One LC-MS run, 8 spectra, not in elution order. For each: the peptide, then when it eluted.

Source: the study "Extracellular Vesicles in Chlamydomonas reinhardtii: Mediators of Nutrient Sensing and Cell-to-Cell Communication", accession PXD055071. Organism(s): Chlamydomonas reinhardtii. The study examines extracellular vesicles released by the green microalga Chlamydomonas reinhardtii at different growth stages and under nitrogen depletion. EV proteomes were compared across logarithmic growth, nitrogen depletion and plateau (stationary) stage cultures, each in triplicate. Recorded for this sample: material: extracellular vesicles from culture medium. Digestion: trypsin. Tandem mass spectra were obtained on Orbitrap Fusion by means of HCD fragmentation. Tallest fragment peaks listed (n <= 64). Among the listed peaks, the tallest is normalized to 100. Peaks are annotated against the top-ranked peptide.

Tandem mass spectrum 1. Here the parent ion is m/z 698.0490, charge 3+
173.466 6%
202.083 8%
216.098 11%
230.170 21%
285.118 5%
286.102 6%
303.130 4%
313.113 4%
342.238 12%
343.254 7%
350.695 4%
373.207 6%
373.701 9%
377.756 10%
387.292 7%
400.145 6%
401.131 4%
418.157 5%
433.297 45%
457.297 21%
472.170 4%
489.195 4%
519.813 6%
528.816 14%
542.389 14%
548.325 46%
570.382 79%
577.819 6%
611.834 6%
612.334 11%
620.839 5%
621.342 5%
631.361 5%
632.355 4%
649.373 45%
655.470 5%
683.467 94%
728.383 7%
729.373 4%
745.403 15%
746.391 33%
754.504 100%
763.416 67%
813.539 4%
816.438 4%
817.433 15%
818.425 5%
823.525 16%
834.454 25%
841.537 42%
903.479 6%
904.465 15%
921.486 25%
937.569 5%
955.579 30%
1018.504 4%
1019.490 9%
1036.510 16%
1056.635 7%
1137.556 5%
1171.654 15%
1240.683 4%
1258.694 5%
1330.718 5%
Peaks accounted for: 548.325 -> y2; 649.373 -> y3; 763.416 -> y4; 834.454 -> y5; 921.486 -> y6; 1036.510 -> y7; 1137.556 -> y8; 818.425 -> y13(2+); 343.254 -> b1; 457.297 -> b2; 570.382 -> b3; 683.467 -> b4; 754.504 -> b5; 841.537 -> b6; 955.579 -> b7; 1056.635 -> b8; 1171.654 -> b9; 1258.694 -> b10; 631.361 -> y3-H2O; 745.403 -> y4-H2O; 746.391 -> y4-NH3; 373.207 -> y4-H2O(2+); 373.701 -> y4-NH3(2+); 816.438 -> y5-H2O; 817.433 -> y5-NH3; 903.479 -> y6-H2O; 904.465 -> y6-NH3; 1018.504 -> y7-H2O; 1019.490 -> y7-NH3; 823.525 -> b6-H2O; 937.569 -> b7-H2O; 1240.683 -> b10-H2O; 542.389 -> a3; 655.470 -> a4; 813.539 -> a6; 202.083 -> int. SN; 216.098 -> int. NT; 285.118 -> int. SNT-H2O; 303.130 -> int. SNT; 418.157 -> int. SNTD; 230.170 -> tag ion
Interpretation: [TMT6plex]-INILASNTDSANTD[Carbamidomethyl]K[TMT6plex] [90%]
RT (min): 23.2

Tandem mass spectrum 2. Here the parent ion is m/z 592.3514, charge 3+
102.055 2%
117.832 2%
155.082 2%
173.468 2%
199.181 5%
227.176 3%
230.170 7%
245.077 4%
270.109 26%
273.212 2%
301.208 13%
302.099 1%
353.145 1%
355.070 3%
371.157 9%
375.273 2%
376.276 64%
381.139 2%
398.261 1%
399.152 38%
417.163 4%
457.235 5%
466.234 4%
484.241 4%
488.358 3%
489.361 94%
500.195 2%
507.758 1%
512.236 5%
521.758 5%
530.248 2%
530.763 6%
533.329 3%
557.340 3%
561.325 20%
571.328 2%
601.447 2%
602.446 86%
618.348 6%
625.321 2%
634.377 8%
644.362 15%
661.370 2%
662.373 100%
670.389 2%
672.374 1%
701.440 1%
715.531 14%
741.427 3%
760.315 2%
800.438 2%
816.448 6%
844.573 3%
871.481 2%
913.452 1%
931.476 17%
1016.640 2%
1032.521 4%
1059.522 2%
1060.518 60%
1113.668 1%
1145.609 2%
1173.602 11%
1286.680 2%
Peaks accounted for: 376.276 -> y1; 489.361 -> y2; 602.446 -> y3; 715.531 -> y4; 844.573 -> y5; 1113.668 -> y8; 557.340 -> y8(2+); 301.208 -> b1; 398.261 -> b2; 561.325 -> b3; 662.373 -> b4; 816.448 -> b6; 931.476 -> b7; 1060.518 -> b8; 1173.602 -> b9; 1286.680 -> b10; 644.362 -> b4-H2O; 273.212 -> a1; 533.329 -> a3; 634.377 -> a4; 1032.521 -> a8; 1145.609 -> a9; 155.082 -> int. PG; 199.181 -> int. IL-CO; 227.176 -> int. IL; 245.077 -> int. DE; 270.109 -> int. PGD; 302.099 -> int. GDE; 371.157 -> int. TPGD; 399.152 -> int. PGDE; 512.236 -> int. PGDEI; 625.321 -> int. PGDEIL; 102.055 -> immonium E; 230.170 -> tag ion
Interpretation: [TMT6plex]-APYTPGDEILIK[TMT6plex] [99%]
RT (min): 27.6

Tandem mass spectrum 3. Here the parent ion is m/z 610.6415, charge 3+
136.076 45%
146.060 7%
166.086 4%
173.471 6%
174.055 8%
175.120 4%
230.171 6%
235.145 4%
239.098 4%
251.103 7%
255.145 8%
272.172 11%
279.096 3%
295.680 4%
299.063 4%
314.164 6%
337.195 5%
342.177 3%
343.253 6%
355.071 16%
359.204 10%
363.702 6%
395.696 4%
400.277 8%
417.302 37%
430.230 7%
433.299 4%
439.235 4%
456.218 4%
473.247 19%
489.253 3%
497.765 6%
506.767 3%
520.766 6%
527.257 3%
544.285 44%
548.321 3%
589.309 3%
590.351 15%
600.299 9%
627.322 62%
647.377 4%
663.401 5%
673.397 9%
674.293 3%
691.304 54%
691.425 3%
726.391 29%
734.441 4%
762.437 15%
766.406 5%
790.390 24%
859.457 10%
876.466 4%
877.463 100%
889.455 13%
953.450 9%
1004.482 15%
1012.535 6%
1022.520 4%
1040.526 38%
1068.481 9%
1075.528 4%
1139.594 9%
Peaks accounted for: 175.120 -> y1; 272.172 -> y2; 359.204 -> y3; 473.247 -> y4; 544.285 -> y5; 790.390 -> y7; 395.696 -> y7(2+); 953.450 -> y8; 1068.481 -> y9; 343.253 -> b1; 400.277 -> b2; 590.351 -> b3; 762.437 -> b5; 877.463 -> b6; 1040.526 -> b7; 1139.594 -> b8; 255.145 -> y2-NH3; 342.177 -> y3-NH3; 456.218 -> y4-NH3; 527.257 -> y5-NH3; 627.322 -> y6-CH4SO; 674.293 -> y6-NH3; 726.391 -> y7-CH4SO; 889.455 -> y8-CH4SO; 1004.482 -> y9-CH4SO; 859.457 -> b6-H2O; 1022.520 -> b7-H2O; 734.441 -> a5; 1012.535 -> a7; 589.309 -> prec-CH4SO(3+); 251.103 -> int. DY-CO; 279.096 -> int. DY; 136.076 -> immonium Y; 230.171 -> tag ion
Interpretation: [TMT6plex]-LGW[Trp->Kynurenin]TADYVM[Oxidation]ANSPR [90%]
RT (min): 23.7

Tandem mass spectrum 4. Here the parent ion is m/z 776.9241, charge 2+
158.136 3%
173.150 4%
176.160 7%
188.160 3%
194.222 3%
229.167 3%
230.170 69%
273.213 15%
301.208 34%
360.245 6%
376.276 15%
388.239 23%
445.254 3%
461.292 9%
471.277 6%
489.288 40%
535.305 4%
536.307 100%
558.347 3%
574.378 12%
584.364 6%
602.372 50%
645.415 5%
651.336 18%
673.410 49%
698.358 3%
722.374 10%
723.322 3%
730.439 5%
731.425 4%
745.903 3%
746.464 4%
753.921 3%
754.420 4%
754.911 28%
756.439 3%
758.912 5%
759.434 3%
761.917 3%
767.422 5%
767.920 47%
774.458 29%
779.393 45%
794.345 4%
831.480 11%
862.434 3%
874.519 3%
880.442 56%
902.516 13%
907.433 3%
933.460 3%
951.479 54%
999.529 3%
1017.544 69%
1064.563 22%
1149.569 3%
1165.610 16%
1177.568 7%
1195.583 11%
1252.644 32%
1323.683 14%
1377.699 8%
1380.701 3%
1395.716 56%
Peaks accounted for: 376.276 -> y1; 536.307 -> y2; 651.336 -> y3; 722.374 -> y4; 779.393 -> y5; 880.442 -> y6; 951.479 -> y7; 1064.563 -> y8; 1165.610 -> y9; 1252.644 -> y10; 301.208 -> b1; 388.239 -> b2; 489.288 -> b3; 602.372 -> b4; 673.410 -> b5; 774.458 -> b6; 831.480 -> b7; 902.516 -> b8; 1017.544 -> b9; 1177.568 -> b10; 862.434 -> y6-H2O; 933.460 -> y7-H2O; 471.277 -> b3-H2O; 584.364 -> b4-H2O; 999.529 -> b9-H2O; 273.213 -> a1; 360.245 -> a2; 461.292 -> a3; 574.378 -> a4; 645.415 -> a5; 746.464 -> a6; 874.519 -> a8; 767.920 -> prec-H2O(2+); 230.170 -> tag ion
Interpretation: [TMT6plex]-ASTLATGADC[Carbamidomethyl]K[TMT6plex] [99%]
RT (min): 12.8

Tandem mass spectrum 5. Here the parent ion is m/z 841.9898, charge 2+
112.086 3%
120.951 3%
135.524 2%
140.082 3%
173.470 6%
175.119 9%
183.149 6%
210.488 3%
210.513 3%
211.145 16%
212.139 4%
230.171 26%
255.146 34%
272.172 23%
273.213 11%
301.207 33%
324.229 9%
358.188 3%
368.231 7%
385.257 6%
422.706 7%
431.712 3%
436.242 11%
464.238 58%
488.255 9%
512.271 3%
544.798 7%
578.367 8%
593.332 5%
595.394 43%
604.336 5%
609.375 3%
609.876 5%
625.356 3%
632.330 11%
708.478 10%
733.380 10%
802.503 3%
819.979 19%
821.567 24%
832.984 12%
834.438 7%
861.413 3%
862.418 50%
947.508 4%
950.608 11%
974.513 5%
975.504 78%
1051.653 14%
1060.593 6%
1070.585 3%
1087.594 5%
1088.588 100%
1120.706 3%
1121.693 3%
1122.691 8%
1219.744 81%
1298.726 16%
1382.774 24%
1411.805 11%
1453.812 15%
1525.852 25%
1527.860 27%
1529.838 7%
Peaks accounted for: 175.119 -> y1; 272.172 -> y2; 385.257 -> y3; 595.394 -> y5; 708.478 -> y6; 821.567 -> y7; 950.608 -> y8; 1051.653 -> y9; 1122.691 -> y10; 1219.744 -> y11; 1382.774 -> y12; 301.207 -> b1; 464.238 -> b2; 632.330 -> b4; 733.380 -> b5; 862.418 -> b6; 975.504 -> b7; 1088.588 -> b8; 1298.726 -> b10; 1411.805 -> b11; 255.146 -> y2-NH3; 368.231 -> y3-NH3; 578.367 -> y5-NH3; 1070.585 -> b8-H2O; 273.213 -> a1; 436.242 -> a2; 604.336 -> a4; 947.508 -> a7; 1060.593 -> a8; 832.984 -> prec-H2O(2+); 183.149 -> int. IP-CO; 211.145 -> int. IP; 324.229 -> int. LIP; 512.271 -> int. PATEL; 625.356 -> int. PATELI; 112.086 -> immonium R-NH3; 230.171 -> tag ion
Interpretation: [TMT6plex]-AM[Dioxidation]PATELIPLLPR [90%]
RT (min): 33.8

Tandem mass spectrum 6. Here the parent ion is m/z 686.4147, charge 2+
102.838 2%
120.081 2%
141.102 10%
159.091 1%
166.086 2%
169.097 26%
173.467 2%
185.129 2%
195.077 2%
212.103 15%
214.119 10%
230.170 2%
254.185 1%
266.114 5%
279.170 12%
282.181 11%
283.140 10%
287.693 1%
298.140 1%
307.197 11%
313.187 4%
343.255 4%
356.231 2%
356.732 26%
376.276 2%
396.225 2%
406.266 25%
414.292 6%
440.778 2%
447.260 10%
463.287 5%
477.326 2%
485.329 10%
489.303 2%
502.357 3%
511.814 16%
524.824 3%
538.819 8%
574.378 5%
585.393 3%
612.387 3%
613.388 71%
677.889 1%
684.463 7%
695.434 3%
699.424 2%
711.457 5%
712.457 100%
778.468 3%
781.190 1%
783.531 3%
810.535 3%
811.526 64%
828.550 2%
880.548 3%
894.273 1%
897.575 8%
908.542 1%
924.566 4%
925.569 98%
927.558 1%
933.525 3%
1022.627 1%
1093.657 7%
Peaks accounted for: 166.086 -> y1; 279.170 -> y2; 447.260 -> y4; 343.255 -> b1; 414.292 -> b2; 485.329 -> b3; 613.388 -> b4; 712.457 -> b5; 811.526 -> b6; 925.569 -> b7; 1022.627 -> b8; 1093.657 -> b9; 695.434 -> b5-NH3; 908.542 -> b7-NH3; 585.393 -> a4; 684.463 -> a5; 783.531 -> a6; 897.575 -> a7; 141.102 -> int. PA-CO; 169.097 -> int. PA; 185.129 -> int. AL; 212.103 -> int. NP; 214.119 -> int. VN; 282.181 -> int. PAL; 283.140 -> int. NPA; 313.187 -> int. VVN; 396.225 -> int. NPAL; 120.081 -> immonium F; 230.170 -> tag ion
Interpretation: [TMT6plex]-LAAQVVNPALF [99%]
RT (min): 34.2

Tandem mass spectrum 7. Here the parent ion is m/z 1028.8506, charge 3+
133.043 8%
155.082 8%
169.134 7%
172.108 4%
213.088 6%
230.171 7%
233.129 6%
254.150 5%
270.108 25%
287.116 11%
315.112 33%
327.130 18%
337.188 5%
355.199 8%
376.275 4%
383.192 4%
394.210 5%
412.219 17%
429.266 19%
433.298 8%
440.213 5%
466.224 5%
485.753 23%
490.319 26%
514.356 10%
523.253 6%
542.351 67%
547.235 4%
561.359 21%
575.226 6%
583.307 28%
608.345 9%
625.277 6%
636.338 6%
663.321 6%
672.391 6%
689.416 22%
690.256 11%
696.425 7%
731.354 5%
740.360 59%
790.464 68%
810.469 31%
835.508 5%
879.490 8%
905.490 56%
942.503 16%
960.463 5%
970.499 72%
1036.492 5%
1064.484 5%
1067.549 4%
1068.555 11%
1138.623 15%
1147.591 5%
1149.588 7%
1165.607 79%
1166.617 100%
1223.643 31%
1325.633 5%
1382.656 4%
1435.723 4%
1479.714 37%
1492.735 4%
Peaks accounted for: 376.275 -> y1; 433.298 -> y2; 490.319 -> y3; 561.359 -> y4; 689.416 -> y5; 790.464 -> y6; 905.490 -> y7; 1068.555 -> y8; 1165.607 -> y9; 583.307 -> y9(2+); 1325.633 -> y10; 663.321 -> y10(2+); 1382.656 -> y11; 1479.714 -> y12; 740.360 -> y12(2+); 429.266 -> b2; 542.351 -> b3; 696.425 -> b5; 810.469 -> b6; 970.499 -> b7; 1067.549 -> b8; 1166.617 -> b9; 1223.643 -> b10; 1435.723 -> b12; 1492.735 -> b13; 672.391 -> y5-NH3; 1147.591 -> y9-H2O; 731.354 -> y12-H2O(2+); 1149.588 -> b9-NH3; 514.356 -> a3; 942.503 -> a7; 1138.623 -> a9; 155.082 -> int. PG; 213.088 -> int. PD; 254.150 -> int. PVG; 270.108 -> int. GPD; 315.112 -> int. PGC[Carbamidomethyl]; 327.130 -> int. GPDG; 383.192 -> int. PDGL; 523.253 -> int. PVGPDG; 575.226 -> int. PGC[Carbamidomethyl]PY; 625.277 -> int. PGNC[Carbamidomethyl]PV; 690.256 -> int. PGC[Carbamidomethyl]PYN[Deamidated]; 133.043 -> immonium C(cam); 230.171 -> tag ion
Interpretation: [TMT6plex]-AQLPGNC[Carbamidomethyl]PVGPDGLPGC[Carbamidomethyl]PYN[Deamidated]TQAGGK[TMT6plex] [99%]
RT (min): 24.4

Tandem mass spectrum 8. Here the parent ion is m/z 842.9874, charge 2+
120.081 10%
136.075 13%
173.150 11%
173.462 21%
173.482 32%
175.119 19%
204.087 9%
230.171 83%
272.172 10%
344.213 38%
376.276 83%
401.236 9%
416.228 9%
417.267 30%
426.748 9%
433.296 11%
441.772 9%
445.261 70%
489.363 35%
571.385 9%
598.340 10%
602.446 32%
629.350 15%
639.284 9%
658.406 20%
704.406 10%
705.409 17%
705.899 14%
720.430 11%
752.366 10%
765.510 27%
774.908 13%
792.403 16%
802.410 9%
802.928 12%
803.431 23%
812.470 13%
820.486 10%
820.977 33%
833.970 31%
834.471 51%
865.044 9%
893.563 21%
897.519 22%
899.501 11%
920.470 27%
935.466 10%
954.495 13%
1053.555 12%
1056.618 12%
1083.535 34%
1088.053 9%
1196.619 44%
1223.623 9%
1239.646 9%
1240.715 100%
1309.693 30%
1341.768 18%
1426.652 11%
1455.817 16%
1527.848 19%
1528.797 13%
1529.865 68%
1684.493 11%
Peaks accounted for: 376.276 -> y1; 489.363 -> y2; 602.446 -> y3; 765.510 -> y4; 893.563 -> y5; 1056.618 -> y6; 1240.715 -> y8; 1341.768 -> y9; 344.213 -> b1; 445.261 -> b2; 629.350 -> b4; 792.403 -> b5; 920.470 -> b6; 1083.535 -> b7; 1196.619 -> b8; 1309.693 -> b9; 417.267 -> a2; 834.471 -> prec-NH3(2+); 752.366 -> int. PSYQYL; 136.075 -> immonium Y; 230.171 -> tag ion
Interpretation: [TMT6plex]-NTPSYQYLIK[TMT6plex] [99%]
RT (min): 25.0